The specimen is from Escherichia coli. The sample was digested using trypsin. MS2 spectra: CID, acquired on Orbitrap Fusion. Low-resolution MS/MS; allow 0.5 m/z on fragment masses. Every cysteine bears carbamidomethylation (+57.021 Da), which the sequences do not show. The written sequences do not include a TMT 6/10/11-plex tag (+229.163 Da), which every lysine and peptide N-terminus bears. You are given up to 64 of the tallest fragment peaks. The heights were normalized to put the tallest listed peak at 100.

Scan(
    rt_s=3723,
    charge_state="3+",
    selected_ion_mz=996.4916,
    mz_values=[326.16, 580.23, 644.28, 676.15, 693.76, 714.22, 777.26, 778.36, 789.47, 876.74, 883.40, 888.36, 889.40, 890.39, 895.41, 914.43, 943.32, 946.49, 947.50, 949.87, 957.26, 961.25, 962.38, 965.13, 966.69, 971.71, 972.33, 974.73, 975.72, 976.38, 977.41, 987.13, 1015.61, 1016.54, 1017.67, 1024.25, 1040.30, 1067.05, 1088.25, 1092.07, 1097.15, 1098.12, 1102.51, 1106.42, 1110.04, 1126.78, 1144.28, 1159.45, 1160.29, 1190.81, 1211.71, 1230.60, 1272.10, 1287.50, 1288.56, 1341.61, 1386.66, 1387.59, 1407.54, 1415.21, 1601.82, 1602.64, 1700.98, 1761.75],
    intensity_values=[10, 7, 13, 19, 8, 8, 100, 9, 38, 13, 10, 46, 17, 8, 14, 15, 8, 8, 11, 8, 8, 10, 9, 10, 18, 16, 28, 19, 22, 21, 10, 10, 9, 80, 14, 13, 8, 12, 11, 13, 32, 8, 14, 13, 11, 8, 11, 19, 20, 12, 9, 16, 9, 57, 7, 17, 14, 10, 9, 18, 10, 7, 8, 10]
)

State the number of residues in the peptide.
25 residues long.

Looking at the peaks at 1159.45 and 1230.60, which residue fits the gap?
Gap 71.15: alanine (A), residue mass 71.04.

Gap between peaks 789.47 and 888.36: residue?
The observed gap, 98.89, agrees with the residue mass of valine (V), 99.07.

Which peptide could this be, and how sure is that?
QGCTIVQPLDMEVGAGTSHPMTCLR (99%)

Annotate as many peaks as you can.
580.23  y10^2
644.28  y12^2
676.15  b4
693.76  y13^2
777.26  y6
778.36  y6 isotope
789.47  b5
888.36  b6
889.40  b6 isotope
914.43  y7
943.32  b16^2
1016.54  b7
1017.67  b7 isotope
1097.15  b19-18^2
1102.51  y9
1106.42  b19^2
1159.45  y10
1230.60  y11
1287.50  y12 or y23^2
1341.61  b10
1386.66  y13
1387.59  y13 isotope
1407.54  b24^2
1601.82  b12
1602.64  b12 isotope
1700.98  b13
1761.75  y16